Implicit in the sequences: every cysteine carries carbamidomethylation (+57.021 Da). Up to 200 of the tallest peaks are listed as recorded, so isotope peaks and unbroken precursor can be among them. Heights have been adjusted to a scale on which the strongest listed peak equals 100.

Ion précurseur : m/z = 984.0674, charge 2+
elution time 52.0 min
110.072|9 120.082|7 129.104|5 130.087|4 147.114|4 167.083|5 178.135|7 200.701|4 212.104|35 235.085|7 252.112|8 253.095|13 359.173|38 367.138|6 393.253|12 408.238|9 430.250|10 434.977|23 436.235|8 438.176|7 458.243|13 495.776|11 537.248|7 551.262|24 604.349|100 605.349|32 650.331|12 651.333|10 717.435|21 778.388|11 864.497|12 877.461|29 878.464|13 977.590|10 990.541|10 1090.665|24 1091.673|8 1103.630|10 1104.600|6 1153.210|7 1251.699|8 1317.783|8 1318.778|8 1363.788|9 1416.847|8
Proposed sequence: LANHDVQVILFLPNFVK
Estimated confidence: firm, 99%
Modified residues: none; Chemical formula: C94H147N23O23; Precursor mass error: +8.2 ppm; Protein: Enhancer of mRNA-decapping protein 3 (EDC3, Q96F86); Location: 357-373; Neutral mass: 1966.120 Da
Labelled peaks:
110.072: immonium H
120.082: immonium F
129.104: y1-H2O
130.087: y1-NH3
147.114: y1
212.104: internal PN
252.112: internal NH
253.095: internal HD
359.173: internal PNF
367.138: internal NHD
393.253: y3
408.238: a4
436.235: b4
438.176: internal ANHD
458.243: internal PNFV
495.776: b9++
551.262: b5
604.349: y5
605.349: y5 M+1
650.331: b6
651.333: b6 M+1
717.435: y6
778.388: b7
864.497: y7
877.461: b8
878.464: b8 M+1
977.590: y8
990.541: b9
1090.665: y9
1091.673: y9 M+1
1103.630: b10
1363.788: b12

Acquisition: Sampled organism(s): Homo sapiens. The spectra were recorded with HCD fragmentation.